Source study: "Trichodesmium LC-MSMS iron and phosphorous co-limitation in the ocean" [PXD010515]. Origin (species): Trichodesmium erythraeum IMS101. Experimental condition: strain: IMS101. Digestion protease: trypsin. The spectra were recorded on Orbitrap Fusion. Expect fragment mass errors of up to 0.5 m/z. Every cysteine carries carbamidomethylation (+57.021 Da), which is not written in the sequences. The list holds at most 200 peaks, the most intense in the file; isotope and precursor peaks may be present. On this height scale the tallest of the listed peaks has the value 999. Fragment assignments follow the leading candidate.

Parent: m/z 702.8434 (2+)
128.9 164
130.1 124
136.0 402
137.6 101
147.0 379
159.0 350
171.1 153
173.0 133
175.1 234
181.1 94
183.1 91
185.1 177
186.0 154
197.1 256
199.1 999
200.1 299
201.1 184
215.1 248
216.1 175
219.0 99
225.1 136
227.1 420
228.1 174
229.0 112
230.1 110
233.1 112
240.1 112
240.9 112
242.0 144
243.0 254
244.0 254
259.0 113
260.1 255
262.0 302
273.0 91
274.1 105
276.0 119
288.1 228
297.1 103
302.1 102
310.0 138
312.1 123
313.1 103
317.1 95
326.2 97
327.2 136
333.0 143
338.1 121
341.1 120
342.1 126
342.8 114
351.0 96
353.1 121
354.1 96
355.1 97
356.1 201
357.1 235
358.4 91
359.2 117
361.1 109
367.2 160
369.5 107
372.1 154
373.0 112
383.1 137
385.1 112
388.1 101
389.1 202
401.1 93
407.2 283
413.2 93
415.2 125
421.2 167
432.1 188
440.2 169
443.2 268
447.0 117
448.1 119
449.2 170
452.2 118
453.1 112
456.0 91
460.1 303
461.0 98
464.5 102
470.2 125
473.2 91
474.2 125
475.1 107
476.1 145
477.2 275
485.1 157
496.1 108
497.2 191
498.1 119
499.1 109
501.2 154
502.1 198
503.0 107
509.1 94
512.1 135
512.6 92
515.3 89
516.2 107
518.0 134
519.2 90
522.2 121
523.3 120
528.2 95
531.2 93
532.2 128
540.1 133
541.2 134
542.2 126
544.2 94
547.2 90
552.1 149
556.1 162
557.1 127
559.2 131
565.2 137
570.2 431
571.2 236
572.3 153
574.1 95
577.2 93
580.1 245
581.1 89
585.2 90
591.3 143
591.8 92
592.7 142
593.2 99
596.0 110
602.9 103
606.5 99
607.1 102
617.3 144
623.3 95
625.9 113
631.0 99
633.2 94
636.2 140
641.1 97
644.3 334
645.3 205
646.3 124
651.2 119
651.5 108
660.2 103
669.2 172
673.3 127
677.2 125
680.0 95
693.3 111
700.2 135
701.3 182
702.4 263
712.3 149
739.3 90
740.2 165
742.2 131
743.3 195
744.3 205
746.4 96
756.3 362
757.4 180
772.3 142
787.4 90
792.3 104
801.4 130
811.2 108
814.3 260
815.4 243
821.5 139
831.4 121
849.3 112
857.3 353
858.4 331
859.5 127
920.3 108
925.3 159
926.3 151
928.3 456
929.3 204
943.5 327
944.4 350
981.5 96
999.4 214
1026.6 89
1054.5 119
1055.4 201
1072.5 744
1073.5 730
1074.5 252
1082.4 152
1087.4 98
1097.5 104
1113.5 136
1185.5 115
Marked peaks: y1 (147.0) | y2 (260.1) | y3 (407.2) | y4 (570.2) | y6 (756.3) | y7 (857.3) | y8 (928.3) | y9 (999.4) | y10 (1113.5) | b5 (477.2) | y2-H2O (242.0) | b4-NH3 (389.1) | b5-NH3 (460.1) | b6-NH3 (531.2) | a5 (449.2) | imm Y (136.0) | b5-NH3 isotope (461.0) | y6 isotope (757.4) | y8 isotope (929.3)
Likeliest peptide: SGFNAATGEYFIK (0.99)
Modified residues: none; Theoretical neutral mass: 1403.6721 Da; Bond coverage: 9 of 12; Protein match: Glycosyl transferase, family 2 (Tery_0148, Q11A31); Location: 109-121; Taxon: Trichodesmium erythraeum; Residues whose order the peaks leave open: S1-F3, G8-E9